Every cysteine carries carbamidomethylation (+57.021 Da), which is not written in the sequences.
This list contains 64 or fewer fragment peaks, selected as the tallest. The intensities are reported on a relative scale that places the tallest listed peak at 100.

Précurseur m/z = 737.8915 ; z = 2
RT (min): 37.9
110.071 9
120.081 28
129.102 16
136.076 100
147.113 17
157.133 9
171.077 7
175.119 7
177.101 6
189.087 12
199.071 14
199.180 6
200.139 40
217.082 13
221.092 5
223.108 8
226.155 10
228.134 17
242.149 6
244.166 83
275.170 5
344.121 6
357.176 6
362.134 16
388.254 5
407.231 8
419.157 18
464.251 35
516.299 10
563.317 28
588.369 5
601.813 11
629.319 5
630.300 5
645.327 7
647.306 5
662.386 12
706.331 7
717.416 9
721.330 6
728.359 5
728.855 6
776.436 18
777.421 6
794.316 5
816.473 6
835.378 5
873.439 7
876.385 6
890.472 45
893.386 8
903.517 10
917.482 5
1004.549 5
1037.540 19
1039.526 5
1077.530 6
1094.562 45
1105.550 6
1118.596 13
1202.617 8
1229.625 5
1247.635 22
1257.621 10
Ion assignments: 147.113 [y1 +K], 275.170 [y2 +Q], 388.254 [y3 +I], 588.369 [y5 +SL], 717.416 [y6 +E], 816.473 [y7 +V], 903.517 [y8 +S], 1004.549 [y9 +T], 1118.596 [y10 +N], 1247.635 [y11 +E], 228.134 [b2 +NI], 357.176 [b3 +E], 129.102 [y1-H2O], 1229.625 [y11-H2O], 200.139 [a2]
Possible sequences: {"NIENTSVESLIQK": "firm"}
PTMs: none
Elemental formula: C62H107N17O24
Mass error: +0.7 ppm
Explained intensity: 20%
Bond coverage: 10 of 12
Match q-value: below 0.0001
Observed mass: 1473.768 Da
Stretches of unproven order: N1-I2, S9-L10
Likely also present: ESYGFNNVVGYPK, charge 2, m/z 737.36; its peaks: 217.082 [b2], 244.166 [y2], 407.231 [y3], 464.251 [y4], 563.317 [y5], 662.386 [y6], 890.472 [y8], 1037.540 [y9], 1094.562 [y10], 1257.621 [y11]

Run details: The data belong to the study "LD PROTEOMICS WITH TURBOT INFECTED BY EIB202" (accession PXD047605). The sample under study is from Scophthalmus maximus. Experimental condition: material: liver lipid droplets; time: 48 hours post-injection; treatment: PBS injection (control). Proteolysis was carried out with trypsin. The instrument was Q Exactive HF, and the fragmentation method was HCD.